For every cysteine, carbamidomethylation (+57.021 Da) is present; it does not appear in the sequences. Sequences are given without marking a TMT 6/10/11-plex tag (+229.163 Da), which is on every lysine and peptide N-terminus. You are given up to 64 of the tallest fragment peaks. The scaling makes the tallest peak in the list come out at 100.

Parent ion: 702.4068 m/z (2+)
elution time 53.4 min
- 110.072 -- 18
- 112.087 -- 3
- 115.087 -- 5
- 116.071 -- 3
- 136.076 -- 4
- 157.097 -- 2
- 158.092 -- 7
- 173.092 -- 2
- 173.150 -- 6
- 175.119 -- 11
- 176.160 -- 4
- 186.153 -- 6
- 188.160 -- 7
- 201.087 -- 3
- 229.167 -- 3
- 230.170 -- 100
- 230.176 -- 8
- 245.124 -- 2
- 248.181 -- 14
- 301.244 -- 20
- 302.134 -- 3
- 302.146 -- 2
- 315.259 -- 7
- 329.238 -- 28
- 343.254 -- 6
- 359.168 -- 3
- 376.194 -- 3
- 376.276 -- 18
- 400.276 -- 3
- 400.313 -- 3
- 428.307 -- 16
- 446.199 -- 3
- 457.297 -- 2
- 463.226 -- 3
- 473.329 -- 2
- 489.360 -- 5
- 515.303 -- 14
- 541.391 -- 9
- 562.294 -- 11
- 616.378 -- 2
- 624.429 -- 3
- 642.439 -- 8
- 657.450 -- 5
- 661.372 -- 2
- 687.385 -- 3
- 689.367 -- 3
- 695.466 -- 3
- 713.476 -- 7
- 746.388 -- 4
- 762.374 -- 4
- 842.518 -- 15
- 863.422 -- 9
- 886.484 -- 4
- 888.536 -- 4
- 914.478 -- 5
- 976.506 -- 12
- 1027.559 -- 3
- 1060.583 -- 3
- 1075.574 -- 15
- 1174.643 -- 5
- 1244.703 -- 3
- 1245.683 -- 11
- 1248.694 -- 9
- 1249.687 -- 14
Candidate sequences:
1. VVLTAEVSGGSR (confidence 0.99)
From protein: Sortilin (SORT1, Q99523)
Taxon: Homo sapiens
Measured neutral mass: 1402.799 Da
Order not fixed by the main ion series: G9-S11
Matched peaks: {"230.170": "intact tag", "329.238": "b1", "301.244": "a1", "428.307": "b2", "1075.574": "y11", "842.518": "b6", "976.506": "y10", "562.294": "y6", "175.119": "y1", "541.391": "b3", "863.422": "y9", "642.439": "b4", "158.092": "y1-NH3", "713.476": "b5", "762.374": "y8", "112.087": "R-NH3 immonium", "400.313": "a2", "446.199": "y5-NH3", "359.168": "y4-NH3", "463.226": "y5", "624.429": "b4-H2O", "695.466": "b5-H2O", "302.134": "internal TAE", "376.194": "y4", "245.124": "y2-NH3", "302.146": "y3-NH3"}
Likely also present: LGDSSGPALK (2+), giving y1 376.276, b2 400.276, y2 489.360, b3 515.303, y4 657.450, b5 689.367, b6 746.388, y7 888.536, b8 914.478, b9 1027.559, y9 1060.583

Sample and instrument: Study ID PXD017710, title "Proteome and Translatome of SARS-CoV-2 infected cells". Material from Homo sapiens was analysed. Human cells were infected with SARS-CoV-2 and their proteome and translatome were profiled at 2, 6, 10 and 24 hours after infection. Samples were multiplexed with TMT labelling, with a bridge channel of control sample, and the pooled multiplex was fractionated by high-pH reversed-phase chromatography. Digestion enzyme: trypsin. Instrument and fragmentation method: Q Exactive HF, HCD.